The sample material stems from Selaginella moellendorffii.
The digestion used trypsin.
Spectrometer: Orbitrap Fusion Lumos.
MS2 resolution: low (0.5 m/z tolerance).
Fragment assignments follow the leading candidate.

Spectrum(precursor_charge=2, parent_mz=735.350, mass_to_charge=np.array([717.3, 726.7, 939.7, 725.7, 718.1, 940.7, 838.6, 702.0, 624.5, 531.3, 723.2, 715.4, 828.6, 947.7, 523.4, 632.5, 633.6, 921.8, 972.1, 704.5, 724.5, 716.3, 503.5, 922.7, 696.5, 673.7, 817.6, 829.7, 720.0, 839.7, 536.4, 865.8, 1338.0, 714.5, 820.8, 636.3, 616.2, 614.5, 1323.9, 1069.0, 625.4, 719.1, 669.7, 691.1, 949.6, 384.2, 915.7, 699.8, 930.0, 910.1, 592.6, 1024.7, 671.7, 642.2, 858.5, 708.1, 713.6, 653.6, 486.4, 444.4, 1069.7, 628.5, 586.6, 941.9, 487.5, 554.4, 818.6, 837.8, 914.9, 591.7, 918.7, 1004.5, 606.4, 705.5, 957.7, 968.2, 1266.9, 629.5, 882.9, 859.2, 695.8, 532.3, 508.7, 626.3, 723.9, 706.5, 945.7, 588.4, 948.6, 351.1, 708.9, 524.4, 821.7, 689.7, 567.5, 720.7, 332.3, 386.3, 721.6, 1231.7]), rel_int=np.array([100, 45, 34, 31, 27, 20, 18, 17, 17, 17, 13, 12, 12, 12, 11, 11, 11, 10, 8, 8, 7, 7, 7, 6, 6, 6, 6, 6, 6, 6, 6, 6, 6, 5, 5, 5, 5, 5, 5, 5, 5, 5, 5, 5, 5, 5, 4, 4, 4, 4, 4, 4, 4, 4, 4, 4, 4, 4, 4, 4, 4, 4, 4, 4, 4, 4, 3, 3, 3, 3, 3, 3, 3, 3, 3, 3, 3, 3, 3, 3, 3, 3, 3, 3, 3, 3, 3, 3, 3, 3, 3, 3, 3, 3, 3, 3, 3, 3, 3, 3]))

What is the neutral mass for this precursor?
1468.685 Da, where the mass equals 2 times (m/z − 1.00728).

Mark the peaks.
726.7,prec-H2O^2+
939.7,y9
940.7,y9 M+1
838.6,y8
624.5,y6
531.3,b5
715.4,b7-H2O
828.6,b8-H2O
947.7,b9
523.4,y5
632.5,b6
829.7,b8-H2O M+1
839.7,y8 M+1
614.5,b6-H2O
625.4,y6 M+1
606.4,y6-H2O
532.3,b5 M+1
948.6,b9 M+1
524.4,y5 M+1

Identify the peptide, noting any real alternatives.
[-17.0265]-QQSGFTTLTGDGFK
Probability: 99%

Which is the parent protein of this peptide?
23 kDa subunit of oxygen evolving system of photosystem II (SELMODRAFT_136349, D8TBL6), residues 47 to 60 (other genes whose proteins hold it: 1).

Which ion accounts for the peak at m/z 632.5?
Peak m/z 632.5 -> b6: the first 6 residues (QQSGFT), charge 1+.

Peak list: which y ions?
y5, y6, y8 and y9.

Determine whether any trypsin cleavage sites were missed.
Zero missed sites.